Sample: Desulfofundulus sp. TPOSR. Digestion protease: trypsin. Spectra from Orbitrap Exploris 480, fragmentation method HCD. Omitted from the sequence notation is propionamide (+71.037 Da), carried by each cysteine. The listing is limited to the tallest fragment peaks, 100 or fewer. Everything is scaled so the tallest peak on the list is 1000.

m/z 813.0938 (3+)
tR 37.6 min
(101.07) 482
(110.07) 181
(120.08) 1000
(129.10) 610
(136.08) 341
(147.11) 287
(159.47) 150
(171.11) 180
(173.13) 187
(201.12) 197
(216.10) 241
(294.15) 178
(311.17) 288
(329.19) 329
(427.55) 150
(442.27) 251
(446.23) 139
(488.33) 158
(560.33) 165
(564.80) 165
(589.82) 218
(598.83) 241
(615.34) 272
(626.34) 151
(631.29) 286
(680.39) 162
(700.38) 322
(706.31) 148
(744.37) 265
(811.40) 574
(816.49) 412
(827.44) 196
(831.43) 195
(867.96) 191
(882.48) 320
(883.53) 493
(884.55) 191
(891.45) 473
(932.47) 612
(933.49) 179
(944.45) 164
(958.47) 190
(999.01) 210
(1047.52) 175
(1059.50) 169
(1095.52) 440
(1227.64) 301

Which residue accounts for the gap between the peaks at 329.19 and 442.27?
The gap amounts to 113.08; the matching residue is leucine or isoleucine (L/I) at residue mass 113.08.

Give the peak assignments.
120.08,imm. F
129.10,y1-H2O
811.40,y14²⁺
101.07,imm. Q
891.45,y7
1095.52,y9
816.49,b7
329.19,b3
700.38,b13²⁺
311.17,b3-H2O
147.11,y1
631.29,y5
744.37,y6
442.27,b4
216.10,internal SQ
201.12,b2
173.13,a2
110.07,imm. H
294.15,y2
488.33,internal LFKV
706.31,y12²⁺
446.23,y7²⁺

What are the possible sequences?
LSQLFKVPLNSDGFFLEAHM(ox)K (99%)

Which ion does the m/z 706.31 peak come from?
m/z 706.31 is identified as y12²⁺, representing the last 12 residues (NSDGFFLEAHMK), charge 2+.

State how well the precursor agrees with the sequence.
Using the theoretical m/z of 813.0910, one obtains an error of +3.5 ppm.

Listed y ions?
y1, y2, y5, y6, y7, y9, y12 and y14.